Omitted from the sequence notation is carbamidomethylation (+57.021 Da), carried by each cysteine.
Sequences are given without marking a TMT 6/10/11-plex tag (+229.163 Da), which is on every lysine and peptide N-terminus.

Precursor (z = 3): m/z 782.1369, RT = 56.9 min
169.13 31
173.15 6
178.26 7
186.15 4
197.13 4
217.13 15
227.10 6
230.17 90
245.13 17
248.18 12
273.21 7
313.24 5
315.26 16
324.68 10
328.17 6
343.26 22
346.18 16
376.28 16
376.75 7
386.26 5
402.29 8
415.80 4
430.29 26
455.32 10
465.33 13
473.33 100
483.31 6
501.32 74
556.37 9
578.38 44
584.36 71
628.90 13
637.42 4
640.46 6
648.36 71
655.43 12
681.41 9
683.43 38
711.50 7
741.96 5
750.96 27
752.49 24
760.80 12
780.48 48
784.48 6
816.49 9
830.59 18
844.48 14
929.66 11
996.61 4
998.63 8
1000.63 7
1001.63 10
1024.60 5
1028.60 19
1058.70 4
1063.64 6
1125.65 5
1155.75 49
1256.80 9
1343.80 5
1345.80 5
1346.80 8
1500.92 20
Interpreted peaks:
376.28: y1
473.33: y2
830.59: y3
415.80: y3^2
929.66: y4
465.33: y4^2
1058.70: y5
1155.75: y6
578.38: y6^2
1256.80: y7
628.90: y7^2
1500.92: y9
750.96: y9^2
343.26: b1
430.29: b2
501.32: b3
648.36: b4
844.48: b6
455.32: y2-H2O
741.96: y9-H2O^2
483.31: b3-H2O
584.36: b4-CH4SO
681.41: b5-CH4SO
780.48: b6-CH4SO
1024.60: b8-CH4SO
1125.65: b9-CH4SO
315.26: a1
402.29: a2
816.49: a6
760.80: prec-CH4SO^3
169.13: int(PV-CO)
197.13: int(PV)
217.13: int(PF-CO)
227.10: int(PE)
245.13: int(PF)
328.17: int(PFT-H2O)
346.18: int(PFT)
683.43: int(PEVK)
230.17: cleaved tag
Candidate peptides: {"LSAM[Oxidation]PVPFTPEVKPK": "99%"}
Modifications: oxidation on M4; Elemental formula: C101[13C]12H185N20[15N]3O27S; Monoisotopic mass: 2343.3845 Da; Error: +1.9 ppm; Matched intensity: 83%; Backbone bonds with an ion: 12 of 14; Protein: High-mobility group nucleosome binding domain 5 (Hmgn5, G3I1P6); Position in protein: 21-35; Order not shown by the fragments: P5-V6, P7-F8

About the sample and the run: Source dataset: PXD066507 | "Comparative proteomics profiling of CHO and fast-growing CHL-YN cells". Source species: Cricetulus griseus. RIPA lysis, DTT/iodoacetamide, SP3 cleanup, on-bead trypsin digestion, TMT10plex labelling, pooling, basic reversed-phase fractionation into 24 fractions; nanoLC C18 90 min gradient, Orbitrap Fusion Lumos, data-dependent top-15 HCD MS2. The sample: tmt channels: CHO-K1-IgG cells, CHL-YN-IgG cells, lung tissue (triplicates); fraction: 24. The protease used was trypsin. Recorded with HCD fragmentation (instrument: Orbitrap Fusion Lumos).